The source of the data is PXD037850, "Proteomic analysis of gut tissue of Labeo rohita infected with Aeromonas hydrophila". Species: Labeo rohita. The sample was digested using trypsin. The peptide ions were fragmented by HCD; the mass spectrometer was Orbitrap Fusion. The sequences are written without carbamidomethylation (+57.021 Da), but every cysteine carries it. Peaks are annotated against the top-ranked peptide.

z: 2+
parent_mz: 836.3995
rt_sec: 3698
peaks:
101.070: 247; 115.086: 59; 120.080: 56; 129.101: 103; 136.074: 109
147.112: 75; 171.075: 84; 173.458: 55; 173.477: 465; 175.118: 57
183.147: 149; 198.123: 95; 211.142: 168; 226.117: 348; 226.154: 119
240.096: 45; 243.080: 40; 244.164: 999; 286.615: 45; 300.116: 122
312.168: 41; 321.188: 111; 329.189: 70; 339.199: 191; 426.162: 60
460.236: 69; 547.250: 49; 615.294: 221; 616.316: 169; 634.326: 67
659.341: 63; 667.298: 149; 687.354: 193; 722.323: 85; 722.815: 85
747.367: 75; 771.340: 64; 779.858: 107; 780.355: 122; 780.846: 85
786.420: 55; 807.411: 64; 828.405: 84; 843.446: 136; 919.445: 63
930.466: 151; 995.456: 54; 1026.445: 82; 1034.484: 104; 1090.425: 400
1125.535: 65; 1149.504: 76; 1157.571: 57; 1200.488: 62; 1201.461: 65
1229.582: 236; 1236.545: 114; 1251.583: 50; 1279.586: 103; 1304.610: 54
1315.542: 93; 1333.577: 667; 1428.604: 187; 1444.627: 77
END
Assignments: 147.112 y1 | 244.164 y2 | 547.250 y5 | 747.367 y7 | 919.445 y9 | 460.236 y9²⁺ | 1034.484 y10 | 1149.504 y11 | 1236.545 y12 | 1333.577 y13 | 667.298 y13²⁺ | 779.858 y15²⁺ | 211.142 b2 | 339.199 b3 | 1125.535 b11 | 1428.604 b14 | 129.101 y1-H2O | 226.154 y2-H2O | 1444.627 y14-NH3 | 722.323 y14-H2O²⁺ | 722.815 y14-NH3²⁺ | 771.340 y15-NH3²⁺ | 321.188 b3-H2O | 183.147 a2 | 198.123 internal PQ-CO | 226.117 internal PQ | 300.116 internal PSD | 101.070 imm Q | 780.355 y15²⁺ 13C
Rank 1: LPQPSDDATSLMGDPK [very high]
Mods: none; Molecular formula: C70H114N18O27S; Calculated mass: 1670.7822 Da; Precursor error: +1.4 ppm; Share of listed intensity explained: 57%; Bonds covered: 11 of 15; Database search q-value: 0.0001; Neutral mass: 1670.784 Da